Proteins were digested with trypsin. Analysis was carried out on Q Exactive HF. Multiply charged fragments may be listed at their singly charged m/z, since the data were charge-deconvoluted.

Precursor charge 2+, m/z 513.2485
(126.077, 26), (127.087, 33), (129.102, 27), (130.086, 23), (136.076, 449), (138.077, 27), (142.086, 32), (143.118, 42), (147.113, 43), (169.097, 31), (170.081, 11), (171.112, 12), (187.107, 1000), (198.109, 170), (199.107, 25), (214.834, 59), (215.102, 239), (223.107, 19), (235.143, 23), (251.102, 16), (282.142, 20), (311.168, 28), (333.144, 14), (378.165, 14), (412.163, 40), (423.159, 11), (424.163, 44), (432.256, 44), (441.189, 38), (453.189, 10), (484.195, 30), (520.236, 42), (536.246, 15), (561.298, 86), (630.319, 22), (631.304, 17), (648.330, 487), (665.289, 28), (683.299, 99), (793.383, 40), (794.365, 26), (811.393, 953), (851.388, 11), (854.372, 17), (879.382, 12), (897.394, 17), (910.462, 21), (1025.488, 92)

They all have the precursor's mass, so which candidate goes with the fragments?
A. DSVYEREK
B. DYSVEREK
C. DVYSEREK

Option C. Series b and y, matched ions: 5 for A, 5 for B and 9 for C.

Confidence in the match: 99%
Annotation:
mz,ion
147.113,y1
432.256,y3
561.298,y4
648.330,y5
811.393,y6
910.462,y7
215.102,b2
378.165,b3
879.382,b7
129.102,y1-H2O
130.086,y1-NH3
630.319,y5-H2O
631.304,y5-NH3
793.383,y6-H2O
794.365,y6-NH3
187.107,a2
851.388,a7
1025.488,parent
223.107,internal-YS-CO
251.102,internal-YS
536.246,internal-YSER
136.076,imm Y